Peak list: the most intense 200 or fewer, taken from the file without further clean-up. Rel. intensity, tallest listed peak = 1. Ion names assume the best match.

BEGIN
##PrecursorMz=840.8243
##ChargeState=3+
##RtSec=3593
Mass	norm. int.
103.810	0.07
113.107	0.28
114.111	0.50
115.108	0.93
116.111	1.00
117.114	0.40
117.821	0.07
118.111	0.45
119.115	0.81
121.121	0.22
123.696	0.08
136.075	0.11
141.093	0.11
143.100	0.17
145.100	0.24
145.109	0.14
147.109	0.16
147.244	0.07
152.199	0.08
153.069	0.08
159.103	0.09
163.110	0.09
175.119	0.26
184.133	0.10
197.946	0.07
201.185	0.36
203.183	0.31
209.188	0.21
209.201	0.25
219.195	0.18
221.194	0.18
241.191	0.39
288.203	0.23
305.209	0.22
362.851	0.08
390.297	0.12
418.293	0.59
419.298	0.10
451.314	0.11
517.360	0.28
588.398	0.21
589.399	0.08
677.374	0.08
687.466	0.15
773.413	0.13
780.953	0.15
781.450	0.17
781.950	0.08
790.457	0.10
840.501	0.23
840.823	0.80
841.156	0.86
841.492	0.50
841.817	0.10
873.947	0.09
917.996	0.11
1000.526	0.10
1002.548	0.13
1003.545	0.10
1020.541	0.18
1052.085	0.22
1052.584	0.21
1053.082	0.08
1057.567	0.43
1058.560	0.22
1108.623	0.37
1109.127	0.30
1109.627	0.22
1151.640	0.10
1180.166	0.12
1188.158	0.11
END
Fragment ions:
175.119 y1
288.203 y2
773.413 y6
1000.526 y8
1057.567 y9
780.953 y11++
1002.548 y16++
1052.085 y17++
418.293 b1
517.360 b2
588.398 b3
687.466 b4
1108.623 b16-NH3++
390.297 a1
840.823 precursor+++
305.209 tag ion
113.107 reporter
114.111 reporter
115.108 reporter
116.111 reporter
117.114 reporter
118.111 reporter
119.115 reporter
121.121 reporter
419.298 b1 isotope
589.399 b3 isotope
781.450 y11++ isotope
781.950 y11++ 2nd isotope
841.156 precursor+++ isotope
841.492 precursor+++ 2nd isotope
1052.584 y17++ isotope
1053.082 y17++ 2nd isotope
1109.127 b16-NH3++ isotope
1109.627 b16-NH3++ 2nd isotope
Proposed peptide: (itraq8)-IVAVGTDAK(itraq8)GNINIEELR
Confidence in the match: 0.99
Modified residues: an iTRAQ 8-plex tag on the N-terminus and an iTRAQ 8-plex tag on K9
Chemical formula: C96[13C]14H190N30[15N]2O34
Theoretical neutral mass: 2519.4533 Da
Precursor error: -0.9 ppm
Share of listed intensity explained: 68%
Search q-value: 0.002
Measured neutral mass: 2519.451 Da

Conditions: The sample was sourced from Triticum aestivum. Sample conditions: strain: near-isogenic line pair qDSI.4B.1-8; material: flag leaf; time: 7 days after anthesis; fraction: 8. The digest was prepared with trypsin. The mass spectrometer used for acquisition was Q Exactive HF.